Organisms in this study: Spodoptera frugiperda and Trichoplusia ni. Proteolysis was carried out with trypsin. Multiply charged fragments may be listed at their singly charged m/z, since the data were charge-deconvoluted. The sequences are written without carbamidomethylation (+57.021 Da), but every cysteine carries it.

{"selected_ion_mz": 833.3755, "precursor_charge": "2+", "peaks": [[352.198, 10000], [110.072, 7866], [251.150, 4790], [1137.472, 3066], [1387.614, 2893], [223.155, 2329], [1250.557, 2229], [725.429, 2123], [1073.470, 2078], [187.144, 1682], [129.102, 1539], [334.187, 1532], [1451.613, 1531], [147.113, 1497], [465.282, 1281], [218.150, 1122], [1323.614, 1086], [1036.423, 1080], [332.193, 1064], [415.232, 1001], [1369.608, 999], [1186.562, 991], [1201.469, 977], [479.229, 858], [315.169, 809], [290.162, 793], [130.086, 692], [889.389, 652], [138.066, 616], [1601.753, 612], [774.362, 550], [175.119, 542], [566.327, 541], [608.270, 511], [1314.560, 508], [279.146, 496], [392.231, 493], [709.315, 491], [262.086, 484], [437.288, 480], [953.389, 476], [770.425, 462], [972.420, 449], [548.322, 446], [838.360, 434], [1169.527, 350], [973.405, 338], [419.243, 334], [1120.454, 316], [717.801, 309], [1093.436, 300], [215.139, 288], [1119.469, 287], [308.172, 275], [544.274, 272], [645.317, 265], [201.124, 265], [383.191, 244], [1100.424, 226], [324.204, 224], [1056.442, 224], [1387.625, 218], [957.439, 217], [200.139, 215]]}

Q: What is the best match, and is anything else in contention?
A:
- TLHLTM(ox)DETEM(ox)NAK	confident, 99%

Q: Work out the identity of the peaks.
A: {"immonium H": 110.07, "y1-H2O": 129.10, "y1-NH3": 130.09, "y1": 147.11, "a2": 187.14, "y2-H2O": 200.14, "y2-NH3": 201.12, "b2": 215.14, "y2": 218.15, "int. LH-CO": 223.16, "int. LH": 251.15, "int. M(ox)N": 262.09, "y3-NH3": 315.17, "a3": 324.20, "y3": 332.19, "b3-H2O": 334.19, "b3": 352.20, "y4-CH4SO": 415.23, "a4": 437.29, "b4": 465.28, "y4": 479.23, "y5-CH4SO": 544.27, "b5-H2O": 548.32, "b5": 566.33, "y5": 608.27, "y6-CH4SO": 645.32, "y6": 709.32, "y12-NH3++": 717.80, "y7-CH4SO": 774.36, "y7": 838.36, "y8-CH4SO": 889.39, "y8": 953.39, "b8": 957.44, "y9-CH4SO": 1036.42, "y9": 1100.42, "y10-CH4SO": 1137.47, "y10": 1201.47, "y11-CH4SO": 1250.56, "y11": 1314.56, "y12-CH4SO": 1387.61, "y12": 1451.61}

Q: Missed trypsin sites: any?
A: It has none.

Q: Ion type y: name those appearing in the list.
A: y1, y2, y3, y4, y5, y6, y7, y8, y9, y10, y11 and y12.

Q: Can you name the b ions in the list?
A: b2, b3, b4, b5 and b8.